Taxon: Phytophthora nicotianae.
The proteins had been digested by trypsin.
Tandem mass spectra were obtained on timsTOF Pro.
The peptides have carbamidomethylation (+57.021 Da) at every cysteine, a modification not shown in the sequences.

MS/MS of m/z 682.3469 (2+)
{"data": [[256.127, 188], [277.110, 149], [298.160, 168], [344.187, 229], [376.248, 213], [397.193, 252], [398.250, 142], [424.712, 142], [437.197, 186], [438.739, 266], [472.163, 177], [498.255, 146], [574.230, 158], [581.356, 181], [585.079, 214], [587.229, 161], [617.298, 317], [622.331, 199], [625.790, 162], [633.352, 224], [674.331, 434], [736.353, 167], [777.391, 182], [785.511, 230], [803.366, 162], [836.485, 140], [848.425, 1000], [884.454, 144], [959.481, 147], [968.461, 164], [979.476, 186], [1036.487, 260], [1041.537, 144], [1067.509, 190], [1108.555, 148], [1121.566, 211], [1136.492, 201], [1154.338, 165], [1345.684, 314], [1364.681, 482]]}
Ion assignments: 622.331 [y6]; 848.425 [y8 +PE]; 424.712 [y8(2+)]; 1121.566 [y11 +TAT]; 625.790 [y12(2+) +E]; 344.187 [b3 +LET]; 617.298 [y12-NH3(2+)]; 498.255 [b5-H2O]
Suggested sequence: LETATPEM[Oxidation]LGSAK (very likely)
Calculated mass: 1362.6701 Da; Backbone bonds with an ion: 5 of 12; Order taken from the database: A4-T5, P6-E7, M8-K13